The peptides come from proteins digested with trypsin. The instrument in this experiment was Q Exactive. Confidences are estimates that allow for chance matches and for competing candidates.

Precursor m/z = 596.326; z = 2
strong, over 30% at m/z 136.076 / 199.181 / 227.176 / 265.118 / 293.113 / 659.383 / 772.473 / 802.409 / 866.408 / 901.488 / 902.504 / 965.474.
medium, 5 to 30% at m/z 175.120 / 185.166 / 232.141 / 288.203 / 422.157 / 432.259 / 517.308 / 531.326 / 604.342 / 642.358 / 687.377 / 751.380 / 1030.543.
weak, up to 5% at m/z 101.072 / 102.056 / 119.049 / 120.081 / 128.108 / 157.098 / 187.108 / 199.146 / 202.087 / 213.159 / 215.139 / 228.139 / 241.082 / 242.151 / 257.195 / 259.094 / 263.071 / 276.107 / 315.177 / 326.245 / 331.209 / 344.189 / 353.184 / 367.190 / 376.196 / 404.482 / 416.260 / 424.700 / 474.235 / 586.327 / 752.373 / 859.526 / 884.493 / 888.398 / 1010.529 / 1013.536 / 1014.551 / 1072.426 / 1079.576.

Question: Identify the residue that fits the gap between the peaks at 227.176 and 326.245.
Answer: The step is 99.069; valine (V) has residue mass 99.068 and matches it.

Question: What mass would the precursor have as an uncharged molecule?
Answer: Using (m/z − 1.00728) × 2, the mass is 1190.637 Da.

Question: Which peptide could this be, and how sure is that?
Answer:
1. LLVDM(+15.99)STQLR (almost certain)

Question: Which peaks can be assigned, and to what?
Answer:
mz,ion
965.474,y8
866.408,y7
199.181,a2
227.176,b2
802.409,y7-64
604.342,y5
687.377,y6-64
751.380,y6
175.120,y1
517.308,y4
185.166,LV-28 internal
288.203,y2
263.071,DM(+15.99) internal
213.159,LV internal
326.245,b3
101.072,imm(Q)
424.700,y7-18^2
416.260,y3
586.327,y5-18
242.151,QL internal
474.235,y8-18^2
376.196,y6^2
367.190,y6-18^2
Another precursor seems to contribute: YEELQVTVGR/2 at m/z 597.31, with y2 232.141, b2 293.113, y3 331.209, b3 422.157, y4 432.259, y5 531.326, y6 659.383, y7 772.473